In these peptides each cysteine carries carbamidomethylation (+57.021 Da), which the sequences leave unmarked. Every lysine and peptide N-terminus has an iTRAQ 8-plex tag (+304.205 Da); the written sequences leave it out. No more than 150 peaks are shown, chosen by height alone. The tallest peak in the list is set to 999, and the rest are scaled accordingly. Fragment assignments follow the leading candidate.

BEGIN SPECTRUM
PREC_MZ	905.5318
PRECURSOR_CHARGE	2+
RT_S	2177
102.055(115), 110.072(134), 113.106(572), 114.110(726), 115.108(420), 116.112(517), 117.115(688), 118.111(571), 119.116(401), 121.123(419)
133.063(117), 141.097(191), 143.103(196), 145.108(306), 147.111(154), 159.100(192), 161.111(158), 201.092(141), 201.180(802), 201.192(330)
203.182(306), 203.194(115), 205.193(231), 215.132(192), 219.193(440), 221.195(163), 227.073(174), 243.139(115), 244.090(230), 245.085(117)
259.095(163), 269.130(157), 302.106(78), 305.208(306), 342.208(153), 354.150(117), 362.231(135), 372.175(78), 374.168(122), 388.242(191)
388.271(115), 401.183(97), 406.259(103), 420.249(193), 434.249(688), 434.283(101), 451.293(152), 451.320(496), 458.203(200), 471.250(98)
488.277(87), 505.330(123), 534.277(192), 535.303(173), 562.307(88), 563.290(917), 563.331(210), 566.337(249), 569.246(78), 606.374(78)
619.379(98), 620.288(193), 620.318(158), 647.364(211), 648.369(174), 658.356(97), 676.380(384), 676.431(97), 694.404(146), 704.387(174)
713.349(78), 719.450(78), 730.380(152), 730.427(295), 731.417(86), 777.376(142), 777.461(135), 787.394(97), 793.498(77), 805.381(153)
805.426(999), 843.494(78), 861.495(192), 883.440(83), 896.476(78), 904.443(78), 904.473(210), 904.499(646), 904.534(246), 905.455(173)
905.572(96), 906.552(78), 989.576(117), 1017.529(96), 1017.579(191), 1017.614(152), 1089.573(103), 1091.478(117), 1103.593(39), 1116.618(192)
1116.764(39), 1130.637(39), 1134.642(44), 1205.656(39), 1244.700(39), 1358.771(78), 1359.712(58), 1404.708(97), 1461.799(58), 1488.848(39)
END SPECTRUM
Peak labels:
451.320 y_1 +K
566.337 y_2 +D
694.404 y_3 +Q
1134.642 y_7
434.249 b_1 +E
563.290 b_2 +E
676.380 b_3 +L
805.426 b_4 +E
1017.579 b_6 +VL
1244.700 b_8 +VQ
1359.712 b_9 +D
434.283 y_1-NH3
1358.771 y_9-H2O
406.259 a_1
535.303 a_2
989.576 a_6
372.175 int ELE
102.055 imm. E
113.106 reporter
114.110 reporter
115.108 reporter
116.112 reporter
117.115 reporter
118.111 reporter
119.116 reporter
121.123 reporter
Proposed peptide: EELEVLVQDK [confident, 99%]
Modified residues: only the fixed ones
Explained intensity: 41%
Backbone bonds with an ion: 8 of 9
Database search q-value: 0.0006
From protein: Dihydropyrimidinase-related protein 1 (Crmp1, Q62950)
Residues: 150-159
Residues the ladder does not order: V5-L6

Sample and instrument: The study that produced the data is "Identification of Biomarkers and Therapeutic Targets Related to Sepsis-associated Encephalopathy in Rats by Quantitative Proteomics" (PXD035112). This one is from Rattus norvegicus. Sample details: strain: Sprague-Dawley; material: whole brain tissue; time: 24 h after surgery; mixed groups: cecal ligation and puncture sepsis and sham surgery. The sample was digested using trypsin. Tandem mass spectra were obtained on TripleTOF 5600.